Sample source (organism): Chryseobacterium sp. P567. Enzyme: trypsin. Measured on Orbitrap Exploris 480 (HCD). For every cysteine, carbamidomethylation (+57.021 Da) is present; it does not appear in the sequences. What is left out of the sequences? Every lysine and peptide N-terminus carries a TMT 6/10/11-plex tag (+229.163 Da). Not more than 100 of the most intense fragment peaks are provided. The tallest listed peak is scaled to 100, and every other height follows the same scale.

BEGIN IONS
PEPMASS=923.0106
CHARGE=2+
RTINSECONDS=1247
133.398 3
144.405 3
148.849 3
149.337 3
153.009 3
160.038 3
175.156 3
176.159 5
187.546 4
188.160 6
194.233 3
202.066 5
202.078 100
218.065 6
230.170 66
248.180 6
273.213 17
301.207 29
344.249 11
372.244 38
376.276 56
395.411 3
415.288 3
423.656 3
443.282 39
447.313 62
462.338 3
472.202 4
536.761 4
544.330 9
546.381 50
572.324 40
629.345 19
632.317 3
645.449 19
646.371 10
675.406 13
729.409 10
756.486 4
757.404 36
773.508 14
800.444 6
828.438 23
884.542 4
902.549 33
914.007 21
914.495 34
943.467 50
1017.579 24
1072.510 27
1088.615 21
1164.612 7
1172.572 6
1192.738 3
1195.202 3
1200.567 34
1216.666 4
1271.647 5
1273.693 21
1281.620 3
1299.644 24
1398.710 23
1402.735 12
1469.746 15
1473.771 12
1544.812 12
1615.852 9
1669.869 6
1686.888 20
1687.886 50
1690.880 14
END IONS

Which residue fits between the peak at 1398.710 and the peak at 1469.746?
The separation is 71.036, consistent with alanine (A) at residue mass 71.037.

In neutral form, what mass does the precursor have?
From (m/z − 1.00728) × 2 we get 1844.007 Da.

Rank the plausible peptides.
AAAEGQAN[Deamidated]EQVVAK
Match confidence: 99%

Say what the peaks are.
230.170 tag ion, 273.213 a1, 301.207 b1, 344.249 a2, 372.244 b2, 376.276 y1, 415.288 a3, 443.282 b3, 447.313 y2, 472.202 internal N[Deamidated]EQV, 544.330 a4, 546.381 y3, 572.324 b4, 629.345 b5, 645.449 y4, 729.409 a6, 756.486 y5-NH3, 757.404 b6, 773.508 y5, 800.444 a7, 828.438 b7, 884.542 y6-H2O, 902.549 y6, 914.007 p-H2O²⁺, 914.495 p-NH3²⁺, 943.467 b8, 1017.579 y7, 1072.510 b9, 1088.615 y8, 1172.572 a10, 1200.567 b10, 1216.666 y9, 1271.647 a11, 1273.693 y10, 1281.620 b11-H2O, 1299.644 b11, 1398.710 b12, 1402.735 y11, 1469.746 b13, 1473.771 y12, 1544.812 y13

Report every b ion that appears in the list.
b1, b2, b3, b4, b5, b6, b7, b8, b9, b10, b11, b12 and b13.

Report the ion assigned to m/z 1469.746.
Identity of m/z 1469.746: b13 - the first 13 residues (AAAEGQANEQVVA), charge 1+.

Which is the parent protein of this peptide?
DNA-directed RNA polymerase subunit alpha (rpoA, A0A1Z3W7H6, Chryseobacterium indologenes), residues 90 to 103.